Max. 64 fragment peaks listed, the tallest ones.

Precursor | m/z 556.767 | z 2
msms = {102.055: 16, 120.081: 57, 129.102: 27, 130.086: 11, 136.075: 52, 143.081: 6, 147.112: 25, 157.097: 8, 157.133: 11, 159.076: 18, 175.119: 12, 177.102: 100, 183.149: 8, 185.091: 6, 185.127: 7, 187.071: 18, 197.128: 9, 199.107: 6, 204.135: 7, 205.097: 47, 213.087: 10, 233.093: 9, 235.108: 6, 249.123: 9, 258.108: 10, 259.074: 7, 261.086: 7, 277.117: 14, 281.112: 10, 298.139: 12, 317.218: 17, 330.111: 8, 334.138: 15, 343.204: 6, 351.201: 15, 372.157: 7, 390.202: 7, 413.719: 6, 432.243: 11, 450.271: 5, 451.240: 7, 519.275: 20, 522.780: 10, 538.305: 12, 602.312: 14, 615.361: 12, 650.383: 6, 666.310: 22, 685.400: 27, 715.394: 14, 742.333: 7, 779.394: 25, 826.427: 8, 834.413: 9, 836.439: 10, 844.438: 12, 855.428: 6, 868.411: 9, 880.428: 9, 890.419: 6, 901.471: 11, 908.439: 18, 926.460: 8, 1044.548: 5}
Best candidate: GFEIM[+15.9949]SN[+0.9840]GLK, 99%
Modifications: oxidation on M5 and deamidation on N7 | Elemental formula: C48H77N11O17S | Bond coverage: 7 of 9 | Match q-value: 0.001 | From protein: Uncharacterized protein (AXG93_2528s1980, A0A176WNV0) | Taxon: Marchantia polymorpha | Measured neutral mass: 1111.519 Da | Residues whose order the peaks leave open: G1-F2, G8-L9
Marked peaks:
- imm(E), 102.06
- imm(F), 120.08
- y1-H2O, 129.10
- y1-NH3, 130.09
- y1, 147.11
- a2, 177.10
- b2, 205.10
- FE-CO internal, 249.12
- FE internal, 277.12
- y3, 317.22
- b3, 334.14
- y7(2+), 390.20
- y4, 432.24
- y5, 519.28
- y6-CH4SO, 602.31
- y6, 666.31
- y7-CH4SO, 715.39
- y7, 779.39
- y8-CH4SO, 844.44
- y8-H2O, 890.42
- y8, 908.44

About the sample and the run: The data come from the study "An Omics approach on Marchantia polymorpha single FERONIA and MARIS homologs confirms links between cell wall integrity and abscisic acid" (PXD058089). Taxonomy: Marchantia polymorpha. Peptides were produced with trypsin as the protease. MS/MS on Q Exactive Plus, fragmentation by HCD.